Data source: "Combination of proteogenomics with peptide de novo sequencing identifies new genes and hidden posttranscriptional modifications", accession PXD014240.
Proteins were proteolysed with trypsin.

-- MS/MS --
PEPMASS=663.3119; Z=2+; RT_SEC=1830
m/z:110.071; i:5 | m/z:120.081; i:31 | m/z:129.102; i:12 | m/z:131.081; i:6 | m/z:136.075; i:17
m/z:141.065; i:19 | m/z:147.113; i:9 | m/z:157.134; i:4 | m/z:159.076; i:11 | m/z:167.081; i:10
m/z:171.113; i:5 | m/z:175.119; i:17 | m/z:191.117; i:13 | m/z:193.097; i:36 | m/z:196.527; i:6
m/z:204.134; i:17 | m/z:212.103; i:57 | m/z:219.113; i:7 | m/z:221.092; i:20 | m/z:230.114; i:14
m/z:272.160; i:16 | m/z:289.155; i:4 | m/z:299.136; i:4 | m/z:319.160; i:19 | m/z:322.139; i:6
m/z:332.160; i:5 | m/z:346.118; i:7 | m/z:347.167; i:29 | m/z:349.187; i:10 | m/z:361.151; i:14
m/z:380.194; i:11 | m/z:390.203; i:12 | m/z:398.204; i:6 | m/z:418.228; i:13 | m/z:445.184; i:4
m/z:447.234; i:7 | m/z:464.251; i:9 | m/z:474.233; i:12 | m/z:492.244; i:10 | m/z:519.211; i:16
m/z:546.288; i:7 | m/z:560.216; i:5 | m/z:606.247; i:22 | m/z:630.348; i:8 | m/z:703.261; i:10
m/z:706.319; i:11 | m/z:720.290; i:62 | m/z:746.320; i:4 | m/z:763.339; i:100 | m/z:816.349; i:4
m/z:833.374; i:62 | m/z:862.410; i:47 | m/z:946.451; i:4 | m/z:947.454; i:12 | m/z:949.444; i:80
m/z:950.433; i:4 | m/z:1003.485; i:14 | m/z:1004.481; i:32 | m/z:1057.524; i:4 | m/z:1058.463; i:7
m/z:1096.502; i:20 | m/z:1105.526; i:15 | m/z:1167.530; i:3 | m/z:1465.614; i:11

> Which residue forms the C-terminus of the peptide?
Lysine, K.

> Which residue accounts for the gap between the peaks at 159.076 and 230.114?
Observed difference: 71.038. Matching residue: alanine (A). Residue mass: 71.037.

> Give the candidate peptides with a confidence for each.
GTAFSVGC[+57.0215]QVDGK (99%)

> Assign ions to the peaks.
- 120.081: immonium F
- 129.102: y1-H2O
- 131.081: a2
- 141.065: b2-H2O
- 147.113: y1
- 159.076: b2
- 191.117: internal AF-CO
- 204.134: y2
- 212.103: b3-H2O
- 219.113: internal AF
- 230.114: b3
- 319.160: y3
- 346.118: internal GC[+57.0215]Q
- 418.228: y4
- 445.184: internal VGC[+57.0215]Q
- 546.288: y5
- 706.319: y6
- 746.320: y7-NH3
- 763.339: y7
- 862.410: y8
- 949.444: y9
- 1096.502: y10
- 1167.530: y11